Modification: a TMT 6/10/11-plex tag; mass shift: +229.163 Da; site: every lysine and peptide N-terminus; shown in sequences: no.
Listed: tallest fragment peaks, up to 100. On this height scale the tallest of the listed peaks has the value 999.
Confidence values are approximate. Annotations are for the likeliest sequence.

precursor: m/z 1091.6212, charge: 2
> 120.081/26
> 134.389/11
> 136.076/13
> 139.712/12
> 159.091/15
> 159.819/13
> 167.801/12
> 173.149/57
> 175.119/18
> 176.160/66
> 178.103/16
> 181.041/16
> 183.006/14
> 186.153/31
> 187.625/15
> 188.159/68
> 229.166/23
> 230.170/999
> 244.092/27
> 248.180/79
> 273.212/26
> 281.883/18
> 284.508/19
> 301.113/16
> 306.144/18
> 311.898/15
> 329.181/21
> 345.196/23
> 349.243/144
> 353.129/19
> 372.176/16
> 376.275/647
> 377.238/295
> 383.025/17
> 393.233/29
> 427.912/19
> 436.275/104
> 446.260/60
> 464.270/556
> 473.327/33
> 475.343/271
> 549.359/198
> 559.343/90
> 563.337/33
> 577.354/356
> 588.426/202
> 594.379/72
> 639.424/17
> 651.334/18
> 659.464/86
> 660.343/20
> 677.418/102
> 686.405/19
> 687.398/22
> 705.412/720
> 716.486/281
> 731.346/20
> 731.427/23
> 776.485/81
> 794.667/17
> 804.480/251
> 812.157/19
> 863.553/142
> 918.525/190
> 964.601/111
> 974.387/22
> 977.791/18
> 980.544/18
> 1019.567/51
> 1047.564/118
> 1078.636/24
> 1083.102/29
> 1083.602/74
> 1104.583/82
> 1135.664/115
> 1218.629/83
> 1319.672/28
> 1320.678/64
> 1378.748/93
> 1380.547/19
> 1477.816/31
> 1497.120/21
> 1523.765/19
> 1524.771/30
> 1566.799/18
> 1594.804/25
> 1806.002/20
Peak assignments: {"120.081": "Imm-F", "230.170": "tag ion", "244.092": "int. NE", "301.113": "int. NEG", "306.144": "int. TFG", "329.181": "int. SIQ", "349.243": "a1", "376.275": "y1", "377.238": "b1", "436.275": "a2", "446.260": "b2-H2O", "464.270": "b2", "475.343": "y2", "549.359": "a3", "559.343": "b3-H2O", "577.354": "b3", "588.426": "y3", "659.464": "y4", "677.418": "a4", "687.398": "b4-H2O", "705.412": "b4", "716.486": "y5", "776.485": "a5", "804.480": "b5", "863.553": "y6", "918.525": "b6", "964.601": "y7", "1019.567": "a7", "1047.564": "b7", "1078.636": "y8", "1083.102": "prec-NH3^2", "1083.602": "prec-NH3^2+i", "1104.583": "b8", "1135.664": "y9", "1218.629": "b9", "1319.672": "b10", "1378.748": "y11", "1477.816": "y12", "1523.765": "b12", "1524.771": "b12+i", "1566.799": "a13", "1594.804": "b13", "1806.002": "y15"}
Ranking:
- FSIQVNEGNTFGALVK [secure]
Molecular formula: C94[13C]8H162N22[15N]2O28
Monoisotopic mass: 2181.2199 Da
Mass error: +3.6 ppm
Backbone bonds with an ion: 15 of 15
Taxon: Drosophila melanogaster
Neutral mass: 2181.228 Da
Order not fixed by the main ion series: none

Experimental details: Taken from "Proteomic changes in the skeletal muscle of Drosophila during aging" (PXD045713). Sample: Drosophila melanogaster. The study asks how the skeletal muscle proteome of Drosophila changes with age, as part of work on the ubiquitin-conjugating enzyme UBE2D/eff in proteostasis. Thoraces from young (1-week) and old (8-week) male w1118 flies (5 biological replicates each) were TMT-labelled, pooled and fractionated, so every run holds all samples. Experimental condition: run type: fraction series; strain: w1118; material: thorax (skeletal muscle), male; mixed conditions: age 1 week and 8 weeks; fraction: 7. The protease used was trypsin. Acquisition: HCD on Orbitrap Fusion.